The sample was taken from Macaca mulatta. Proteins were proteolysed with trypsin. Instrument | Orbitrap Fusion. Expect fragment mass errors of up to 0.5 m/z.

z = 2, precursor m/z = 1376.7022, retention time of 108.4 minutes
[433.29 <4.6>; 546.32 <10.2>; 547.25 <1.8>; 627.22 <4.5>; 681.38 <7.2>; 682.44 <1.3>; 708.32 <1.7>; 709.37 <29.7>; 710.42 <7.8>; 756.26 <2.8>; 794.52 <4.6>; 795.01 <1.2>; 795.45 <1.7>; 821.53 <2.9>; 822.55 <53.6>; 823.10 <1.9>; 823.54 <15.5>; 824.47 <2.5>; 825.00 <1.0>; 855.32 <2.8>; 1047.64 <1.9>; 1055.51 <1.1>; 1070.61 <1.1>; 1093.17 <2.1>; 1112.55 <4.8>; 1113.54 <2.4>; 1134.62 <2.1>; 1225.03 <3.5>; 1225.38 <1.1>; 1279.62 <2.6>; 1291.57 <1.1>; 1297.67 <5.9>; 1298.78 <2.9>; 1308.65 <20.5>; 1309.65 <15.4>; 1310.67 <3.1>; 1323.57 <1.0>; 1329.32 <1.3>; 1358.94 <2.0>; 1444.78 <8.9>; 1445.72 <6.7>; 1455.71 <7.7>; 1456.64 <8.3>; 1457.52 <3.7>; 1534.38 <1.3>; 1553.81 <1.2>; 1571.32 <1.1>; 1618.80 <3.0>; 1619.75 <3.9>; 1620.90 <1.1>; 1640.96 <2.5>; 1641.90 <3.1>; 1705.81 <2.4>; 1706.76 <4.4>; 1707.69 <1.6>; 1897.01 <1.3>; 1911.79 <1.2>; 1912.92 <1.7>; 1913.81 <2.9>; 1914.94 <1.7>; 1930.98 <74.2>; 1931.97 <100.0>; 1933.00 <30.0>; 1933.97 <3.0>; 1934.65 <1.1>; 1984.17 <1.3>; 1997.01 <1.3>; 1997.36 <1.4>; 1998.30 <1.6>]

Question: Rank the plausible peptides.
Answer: (+304.21)-QLYIPQSYFPVGTVVEYEC(+57.02)R
Reliability: high, 99%
Other possibilities: none

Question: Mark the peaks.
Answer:
ion	m/z
b1	433.29
b2	546.32
b2 iso1	547.25
y4	627.22
a3	681.38
b3	709.37
b3 iso1	710.42
y5	756.26
a4	794.52
b4	822.55
y6	855.32
b6	1047.64
y8	1055.51
y9	1112.55
y9 iso1	1113.54
b7	1134.62
b8-H2O	1279.62
b8	1297.67
b8 iso1	1298.78
y11	1308.65
y11 iso1	1309.65
b9	1444.78
b9 iso1	1445.72
y12	1455.71
y12 iso1	1456.64
y13	1618.80
b11	1640.96
b11 iso1	1641.90
y14	1705.81
y16-H2O	1912.92
y16-NH3	1913.81
y16-NH3 iso1	1914.94
y16	1930.98
y16 iso1	1931.97

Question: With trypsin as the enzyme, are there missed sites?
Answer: The peptide contains none.